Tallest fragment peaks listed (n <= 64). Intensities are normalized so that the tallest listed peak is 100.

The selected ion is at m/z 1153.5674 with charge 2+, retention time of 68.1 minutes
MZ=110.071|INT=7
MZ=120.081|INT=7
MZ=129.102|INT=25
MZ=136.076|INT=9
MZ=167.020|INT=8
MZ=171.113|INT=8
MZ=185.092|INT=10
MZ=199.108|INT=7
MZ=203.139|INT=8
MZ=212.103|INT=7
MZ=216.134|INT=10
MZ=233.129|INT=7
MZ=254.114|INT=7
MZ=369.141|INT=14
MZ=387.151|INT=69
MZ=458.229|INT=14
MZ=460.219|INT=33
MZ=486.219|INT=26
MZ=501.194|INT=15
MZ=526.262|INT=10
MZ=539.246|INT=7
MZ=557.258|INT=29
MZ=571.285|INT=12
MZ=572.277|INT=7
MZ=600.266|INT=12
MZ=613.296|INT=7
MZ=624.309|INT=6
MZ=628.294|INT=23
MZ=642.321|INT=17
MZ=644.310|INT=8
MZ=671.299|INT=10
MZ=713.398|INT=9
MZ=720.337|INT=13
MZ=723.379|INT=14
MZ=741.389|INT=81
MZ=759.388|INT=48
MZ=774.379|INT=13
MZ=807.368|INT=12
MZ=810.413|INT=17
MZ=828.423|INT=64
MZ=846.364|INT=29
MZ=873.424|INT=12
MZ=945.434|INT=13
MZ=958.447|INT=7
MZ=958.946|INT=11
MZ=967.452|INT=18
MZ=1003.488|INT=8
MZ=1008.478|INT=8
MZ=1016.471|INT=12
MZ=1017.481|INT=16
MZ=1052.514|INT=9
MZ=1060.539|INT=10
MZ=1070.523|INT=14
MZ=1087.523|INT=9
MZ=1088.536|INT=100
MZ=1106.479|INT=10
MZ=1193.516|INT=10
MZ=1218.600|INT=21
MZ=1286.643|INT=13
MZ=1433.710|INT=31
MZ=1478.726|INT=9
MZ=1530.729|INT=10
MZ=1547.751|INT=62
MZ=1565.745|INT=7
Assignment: SKGGPGSAVSPYPTFNPSSDVAAL [fairly confident, 90%]
Molecular formula: C102H156N26O35 | Error: -1.0 ppm | Protein match: Annexin A1 (ANXA1, P04083) | Residues: 28-51 | Taxon: Homo sapiens | Stretches of unproven order: S1-K2, G3-S7, P11-Y12, P13-T14, P17-D20, V21-A22, A23-L24
Peaks accounted for: 203.139 = y2 +AL, 759.388 = y8, 873.424 = y9 +N, 1218.600 = y12 +PTF, 1478.726 = y14 +PY, 1565.745 = y15 +S, 216.134 = b2 +SK, 571.285 = b7, 642.321 = b8 +A, 741.389 = b9 +V, 828.423 = b10 +S, 1088.536 = b12 +PY, 1286.643 = b14 +PT, 1433.710 = b15 +F, 1547.751 = b16 +N, 774.379 = b16^2+, 967.452 = b20^2+, 1052.514 = b22^2+ +VA, 199.108 = b2-NH3, 624.309 = b8-H2O, 723.379 = b9-H2O, 810.413 = b10-H2O, 1070.523 = b12-H2O, 1530.729 = b16-NH3, 958.447 = b20-H2O^2+, 958.946 = b20-NH3^2+, 1008.478 = b21-NH3^2+, 713.398 = a9, 1060.539 = a12, 171.113 = internal AV, 185.092 = internal SP, 212.103 = internal NP, 387.151 = internal PSSD, 460.219 = internal PTFN, 486.219 = internal PSSDV, 557.258 = internal PSSDVA, 720.337 = internal PYPTFN, 120.081 = F immonium, 136.076 = Y immonium

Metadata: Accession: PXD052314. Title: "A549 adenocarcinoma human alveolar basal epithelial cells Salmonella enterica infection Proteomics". Species listed for the study: Escherichia coli and Homo sapiens. Protease treatment was omitted before the peptides were measured. Instrument: Orbitrap Exploris 480, HCD.